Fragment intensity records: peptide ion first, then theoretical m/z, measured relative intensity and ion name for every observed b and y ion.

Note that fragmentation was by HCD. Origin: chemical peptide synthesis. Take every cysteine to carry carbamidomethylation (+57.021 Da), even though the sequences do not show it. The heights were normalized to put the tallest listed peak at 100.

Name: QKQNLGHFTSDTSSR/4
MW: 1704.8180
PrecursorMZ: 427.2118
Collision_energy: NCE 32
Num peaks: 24
131.579 1 y2^2
175.095 3 y3^2
175.119 21 y1
225.619 4 y4^2
257.161 2 b2
262.151 45 y2
349.183 100 y3
385.219 3 b3
403.717 2 b7^2
450.231 46 y4
482.232 10 b13^3
499.262 1 b4
511.243 1 b14^3
547.747 2 y10^2
565.258 14 y5
571.291 1 b10^2
628.805 2 b11^2
652.290 12 y6
661.310 3 y12^2
669.368 1 b6
753.337 10 y7
789.387 9 y14^2
900.406 7 y8
1094.486 1 y10

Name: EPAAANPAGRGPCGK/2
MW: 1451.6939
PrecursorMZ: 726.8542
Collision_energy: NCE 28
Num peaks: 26
147.113 2 y1
204.134 6 y2
227.103 4 b2
298.140 4 b3
369.177 6 b4
440.214 11 b5
450.229 10 y9^2
461.218 2 y4
507.251 9 y10^2
518.239 7 y5
542.769 7 y11^2
554.257 20 b6
578.288 11 y12^2
613.807 11 y13^2
653.802 2 b14^2
662.333 44 y14^2
674.340 2 y6
731.362 13 y7
802.399 8 y8
899.452 100 y9
935.469 4 b10
1013.495 39 y10
1084.532 24 y11
1155.569 8 y12
1226.606 5 y13
1249.574 1 b13

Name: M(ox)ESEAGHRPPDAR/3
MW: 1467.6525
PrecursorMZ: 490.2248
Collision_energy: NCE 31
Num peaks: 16
175.119 4 y1
246.156 100 y2
277.085 8 b2
278.148 3 y5^2
356.198 3 y6^2
364.117 2 b3
424.728 5 y7^2
453.239 17 y8^2
458.236 1 y4
488.757 26 y9^2
493.160 1 b4
553.279 22 y10^2
555.289 12 y5
596.794 69 y11^2
612.259 4 b11^2
661.316 27 y12^2

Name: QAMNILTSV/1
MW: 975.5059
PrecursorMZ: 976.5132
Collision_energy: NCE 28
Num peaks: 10
200.103 18 b2
205.118 6 y2
306.166 8 y3
331.143 26 b3
419.250 7 y4
445.186 73 b4
558.270 100 b5
671.354 52 b6
772.402 26 b7
859.434 18 b8

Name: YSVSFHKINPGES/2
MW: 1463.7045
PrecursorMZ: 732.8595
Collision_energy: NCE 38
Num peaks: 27
106.050 12 y1
235.092 7 y2
251.103 84 b2
292.114 10 y3
350.171 4 b3
389.167 100 y4
425.216 1 b7^2
437.203 10 b4
441.227 12 y8^2
503.210 12 y5
514.762 3 y9^2
538.780 2 b9^2
558.278 15 y10^2
584.271 3 b5
615.817 2 b11^2
616.294 2 y6
651.328 3 y12^2
680.338 2 b12^2
721.330 21 b6
744.389 18 y7
849.425 26 b7
881.448 24 y8
962.509 12 b8
1028.516 5 y9
1076.552 19 b9
1115.548 6 y10
1214.616 3 y11